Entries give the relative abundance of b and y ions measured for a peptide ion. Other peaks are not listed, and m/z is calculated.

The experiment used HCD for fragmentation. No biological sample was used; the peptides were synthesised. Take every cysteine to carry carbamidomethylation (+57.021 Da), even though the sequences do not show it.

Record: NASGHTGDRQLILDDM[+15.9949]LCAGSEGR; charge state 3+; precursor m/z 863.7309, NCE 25
625.815, 100 <b12++>
736.304, 60 <y7>
569.273, 59 <b11++>
682.357, 49 <b13++>
739.871, 43 <b14++>
870.902, 39 <b16++>
849.388, 35 <y8>
797.384, 35 <b15++>
1339.562, 32 <y12>
1202.553, 31 <y22++>
576.274, 31 <y6>
505.237, 31 <y5>
186.087, 30 <b2>
1226.478, 28 <y11>
1111.451, 26 <y10>
1061.996, 26 <y19++>
467.200, 21 <b5>
232.140, 19 <y2>
927.444, 18 <b17++>
1011.473, 17 <y18++>
512.731, 16 <b10++>
996.424, 16 <y9>
568.247, 15 <b6>
1159.037, 15 <y21++>
1250.624, 14 <b12>
175.119, 11 <y1>
925.448, 10 <y16++>
670.284, 8 <y12++>
273.119, 5 <b3>

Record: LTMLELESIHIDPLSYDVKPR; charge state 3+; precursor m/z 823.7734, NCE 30
1006.028, 100 <y17++>
1062.570, 97 <y18++>
215.139, 87 <b2>
1128.091, 66 <y19++>
1074.594, 66 <y9>
941.507, 61 <y16++>
720.386, 56 <y12++>
884.965, 46 <y15++>
1189.621, 44 <y10>
537.801, 38 <y9++>
820.444, 33 <y14++>
777.425, 31 <y6>
499.335, 30 <y4>
175.119, 26 <y1>
346.180, 21 <b3>
588.306, 21 <b5>

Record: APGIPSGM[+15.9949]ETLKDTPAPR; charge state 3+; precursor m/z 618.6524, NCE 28
758.377, 100 <y14++>
339.203, 13 <b4>
226.119, 11 <b3>
843.430, 8 <y16++>
541.309, 6 <y5>
709.851, 4 <y13++>
656.336, 3 <y6>
666.335, 3 <y12++>
169.097, 3 <b2>
784.431, 2 <y7>
440.262, 2 <y4>
814.919, 1 <y15++>
897.515, 1 <y8>
891.956, 1 <y17++>
998.563, 1 <y9>
657.324, 1 <b13++>
1127.605, 1 <y10>
957.435, 1 <b10>
1070.519, 1 <b11>
499.785, 1 <y9++>
272.172, 1 <y2>

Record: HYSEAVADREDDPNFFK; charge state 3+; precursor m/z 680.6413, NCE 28
694.789, 100 <b12++>
652.345, 82 <y5>
870.397, 64 <y15++>
301.130, 55 <b2>
951.929, 41 <y16++>
800.337, 33 <b14++>
873.871, 19 <b15++>
294.181, 19 <y2>
147.113, 13 <y1>
637.276, 10 <b11++>
584.275, 8 <y9++>
441.250, 7 <y3>
767.372, 6 <y6>
826.881, 6 <y14++>
762.360, 5 <y13++>
947.406, 5 <b16++>
588.241, 5 <b5>
687.310, 4 <b6>
873.374, 4 <b8>
517.204, 4 <b4>
743.316, 3 <b13++>
388.162, 3 <b3>
677.307, 2 <y11++>
726.841, 2 <y12++>
515.241, 2 <b9++>
555.293, 2 <y4>
882.399, 2 <y7>
1388.571, 2 <b12>
758.347, 1 <b7>
1011.442, 1 <y8>
579.762, 1 <b10++>
1353.607, 1 <y11>
641.789, 1 <y10++>
344.158, 1 <b6++>

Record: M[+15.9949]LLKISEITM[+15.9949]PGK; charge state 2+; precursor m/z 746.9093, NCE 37
301.187, 100 <y3>
261.127, 44 <b2>
374.211, 33 <b3>
147.113, 31 <y1>
878.429, 17 <y8>
549.270, 15 <y5>
615.390, 13 <b5>
991.513, 10 <y9>

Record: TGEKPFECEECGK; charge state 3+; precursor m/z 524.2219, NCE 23
735.305, 100 <y12++>
706.795, 46 <y11++>
159.076, 35 <b2>
622.250, 34 <y5>
395.193, 34 <b7++>
782.281, 33 <y6>
493.208, 32 <y4>
642.273, 32 <y10++>
391.644, 29 <y6++>
789.378, 22 <b7>
475.208, 21 <b8++>
660.335, 15 <b6>
364.165, 14 <y3>
147.113, 8 <y1>
204.134, 8 <y2>
288.119, 7 <b3>
1155.445, 7 <y9>
539.729, 6 <b9++>
456.165, 6 <y7++>
604.250, 5 <b10++>
330.671, 3 <b6++>

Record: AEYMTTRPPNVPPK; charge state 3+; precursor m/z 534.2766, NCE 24
700.871, 100 <y12++>
553.819, 47 <y10++>
619.340, 36 <y11++>
201.087, 34 <b2>
554.330, 28 <y5>
765.393, 18 <y13++>
341.218, 12 <y3>
503.296, 11 <y9++>
364.150, 9 <b3>
147.113, 3 <y1>
374.721, 2 <y7++>

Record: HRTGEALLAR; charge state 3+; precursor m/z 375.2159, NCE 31
175.119, 100 <y1>
359.240, 93 <y3>
652.316, 50 <b6>
246.156, 45 <y2>
326.662, 42 <b6++>
581.279, 40 <b5>
472.324, 40 <y4>
291.143, 38 <b5++>
543.361, 24 <y5>
493.791, 16 <y9++>
383.204, 16 <b7++>
226.622, 13 <b4++>
765.400, 12 <b7>
452.236, 11 <b4>
147.587, 9 <b2++>

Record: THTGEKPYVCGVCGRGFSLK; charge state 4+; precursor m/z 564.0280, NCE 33
672.333, 100 <y18+++>
239.114, 83 <b2>
800.392, 64 <y14++>
620.800, 41 <y11++>
147.113, 30 <y1>
670.334, 29 <y12++>
751.866, 18 <y13++>
533.931, 18 <y14+++>
665.305, 15 <b18+++>
526.226, 14 <b5>
540.785, 11 <y10++>
340.162, 11 <b3>
638.650, 10 <y17+++>
576.629, 7 <y15+++>
654.321, 6 <b6>
636.294, 6 <b17+++>
507.256, 6 <b9++>
924.472, 6 <y8>
864.440, 6 <y15++>
997.454, 5 <b18++>
376.190, 5 <b7++>
260.197, 4 <y2>
457.722, 4 <b8++>
512.274, 3 <y9++>

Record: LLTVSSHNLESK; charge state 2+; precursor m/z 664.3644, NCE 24
551.280, 100 <y10++>
901.437, 57 <y8>
1101.553, 44 <y10>
1094.584, 27 <b10>
234.145, 26 <y2>
227.175, 25 <b2>
607.822, 24 <y11++>
1000.506, 20 <y9>
328.223, 18 <b3>
814.405, 17 <y7>
500.757, 12 <y9++>
727.373, 8 <y6>
590.314, 6 <y5>
965.541, 6 <b9>
451.222, 5 <y8++>
363.187, 5 <y3>
1181.616, 4 <b11>
427.292, 4 <b4>
147.113, 3 <y1>
738.414, 3 <b7>
852.457, 2 <b8>
514.324, 2 <b5>
476.271, 2 <y4>
591.312, 2 <b11++>
364.190, 1 <y6++>
1214.638, 1 <y11>

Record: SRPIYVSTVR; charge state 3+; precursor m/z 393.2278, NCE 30
462.267, 100 <y4>
617.341, 75 <b5>
454.277, 58 <b4>
175.119, 33 <y1>
561.336, 32 <y5>
375.235, 17 <y3>
274.187, 11 <y2>
244.140, 9 <b2>
716.409, 5 <b6>
724.399, 3 <y6>
341.193, 1 <b3>

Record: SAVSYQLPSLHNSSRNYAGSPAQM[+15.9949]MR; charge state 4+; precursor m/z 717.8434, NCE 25
871.076, 100 <y23+++>
707.330, 61 <y19+++>
707.343, 61 <b20+++>
1060.492, 40 <y19++>
1060.511, 40 <b20++>
842.065, 34 <y22+++>
159.076, 34 <b2>
745.025, 33 <y20+++>
904.099, 26 <y24+++>
787.711, 24 <y21+++>
258.145, 23 <b3>
843.378, 11 <y15++>
345.177, 10 <b4>
678.333, 9 <b19+++>
749.343, 9 <y6>
375.175, 8 <y6++>
1117.034, 7 <y20++>
911.907, 6 <y16++>
898.751, 4 <b25+++>
581.253, 4 <y4>
636.299, 4 <b6>
1011.965, 3 <y18++>
1181.063, 3 <y21++>
893.397, 3 <y8>
652.291, 2 <y5>
508.240, 2 <b5>
227.101, 2 <y3++>
453.195, 2 <y3>
175.119, 2 <y1>
291.130, 2 <y4++>
592.309, 2 <b11++>
674.979, 2 <y18+++>

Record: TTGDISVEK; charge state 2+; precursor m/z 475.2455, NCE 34
747.388, 100 <y7>
462.256, 40 <y4>
203.103, 35 <b2>
575.340, 35 <y5>
276.155, 29 <y2>
848.436, 21 <y8>
690.367, 17 <y6>
375.224, 17 <y3>
147.113, 17 <y1>
375.151, 3 <b4>
424.722, 3 <y8++>